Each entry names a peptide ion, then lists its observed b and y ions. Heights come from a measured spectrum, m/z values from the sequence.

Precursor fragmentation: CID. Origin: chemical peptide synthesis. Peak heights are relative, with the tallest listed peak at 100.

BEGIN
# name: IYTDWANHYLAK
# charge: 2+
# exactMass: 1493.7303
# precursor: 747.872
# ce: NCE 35
218.150	3 [y2]
277.155	12 [b2]
331.234	6 [y3]
373.203	1 [y6^2]
378.202	4 [b3]
493.229	9 [b4]
494.297	21 [y4]
501.761	10 [y8^2]
559.275	11 [y9^2]
582.759	5 [b9^2]
609.799	100 [y10^2]
631.356	12 [y5]
639.301	4 [b10^2]
674.820	7 [b11^2]
679.309	8 [b5]
691.330	48 [y11^2]
816.436	37 [y7]
864.389	2 [b7]
1001.448	15 [b8]
1002.516	51 [y8]
1117.542	22 [y9]
1164.511	11 [b9]
1218.590	37 [y10]
1277.595	18 [b10]
1348.632	17 [b11]
1381.654	1 [y11]
END

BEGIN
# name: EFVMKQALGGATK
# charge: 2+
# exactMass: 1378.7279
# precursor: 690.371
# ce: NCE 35
248.160	7 [y2]
277.118	27 [b2]
319.198	4 [y3]
376.187	38 [b3]
382.194	3 [b6^2]
433.241	49 [y5]
437.261	13 [y9^2]
474.255	1 [b8^2]
502.765	21 [b9^2]
507.227	10 [b4]
546.325	33 [y6]
552.316	38 [y11^2]
617.362	53 [y7]
625.850	56 [y12^2]
635.322	4 [b5]
745.420	100 [y8]
763.381	12 [b6]
834.418	8 [b7]
873.515	72 [y9]
947.502	18 [b8]
1004.523	82 [b9]
1061.545	2 [b10]
1103.624	14 [y11]
1132.582	12 [b11]
1233.630	10 [b12]
END

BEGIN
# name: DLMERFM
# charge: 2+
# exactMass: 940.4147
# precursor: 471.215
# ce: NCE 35
150.058	6 [y1]
229.118	44 [b2]
297.127	11 [y2]
323.155	2 [b5^2]
357.159	35 [y5^2]
360.159	19 [b3]
396.689	11 [b6^2]
413.701	7 [y6^2]
453.228	64 [y3]
489.201	6 [b4]
582.270	49 [y4]
645.302	7 [b5]
713.311	100 [y5]
792.371	17 [b6]
END

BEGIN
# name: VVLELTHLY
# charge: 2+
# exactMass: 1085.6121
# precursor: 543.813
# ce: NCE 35
182.081	8 [y1]
199.144	27 [b2]
267.140	3 [y4^2]
295.165	11 [y2]
312.228	9 [b3]
396.734	2 [b7^2]
432.224	21 [y3]
441.271	13 [b4]
444.745	27 [y7^2]
453.276	2 [b8^2]
494.279	1 [y8^2]
533.272	22 [y4]
554.355	6 [b5]
646.356	18 [y5]
655.403	9 [b6]
775.398	25 [y6]
792.461	18 [b7]
888.483	100 [y7]
905.545	23 [b8]
987.551	2 [y8]
END

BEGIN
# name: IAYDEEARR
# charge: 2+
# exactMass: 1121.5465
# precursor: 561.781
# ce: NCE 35
175.119	18 [y1]
185.128	12 [b2]
266.154	5 [y4^2]
331.220	100 [y2]
348.192	6 [b3]
388.188	9 [y6^2]
402.257	19 [y3]
463.219	11 [b4]
469.720	31 [y7^2]
474.725	1 [b8^2]
505.239	33 [y8^2]
531.300	20 [y4]
592.261	1 [b5]
660.342	17 [y5]
721.304	3 [b6]
775.369	3 [y6]
792.341	2 [b7]
938.433	4 [y7]
948.442	27 [b8]
END

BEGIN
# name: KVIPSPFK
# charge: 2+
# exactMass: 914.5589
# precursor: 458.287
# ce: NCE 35
147.113	2 [y1]
228.171	8 [b2]
288.163	2 [y5^2]
294.181	2 [y2]
311.700	1 [b6^2]
341.255	28 [b3]
344.705	3 [y6^2]
391.234	10 [y3]
394.239	2 [y7^2]
438.307	6 [b4]
478.266	4 [y4]
525.340	5 [b5]
575.319	100 [y5]
622.392	3 [b6]
688.403	74 [y6]
769.461	11 [b7]
787.471	73 [y7]
END

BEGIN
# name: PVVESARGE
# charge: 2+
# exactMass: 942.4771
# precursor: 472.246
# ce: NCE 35
197.128	38 [b2]
296.197	13 [b3]
361.183	3 [y3]
370.208	7 [b7^2]
374.185	1 [y7^2]
398.719	3 [b8^2]
425.239	11 [b4]
432.220	7 [y4]
512.271	3 [b5]
519.252	23 [y5]
648.295	40 [y6]
739.410	1 [b7]
747.363	100 [y7]
846.432	6 [y8]
END

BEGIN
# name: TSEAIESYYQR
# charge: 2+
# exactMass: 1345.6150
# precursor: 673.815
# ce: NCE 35
303.178	6 [y2]
318.130	4 [b3]
389.167	22 [b4]
423.193	2 [y6^2]
466.241	43 [y3]
479.735	2 [y7^2]
502.251	30 [b5]
515.254	4 [y8^2]
579.775	15 [y9^2]
623.291	5 [y10^2]
629.304	34 [y4]
631.293	19 [b6]
716.336	57 [y5]
718.325	8 [b7]
845.379	100 [y6]
881.389	10 [b8]
958.463	28 [y7]
1029.500	11 [y8]
1044.452	1 [b9]
1158.543	5 [y9]
1172.511	2 [b10]
END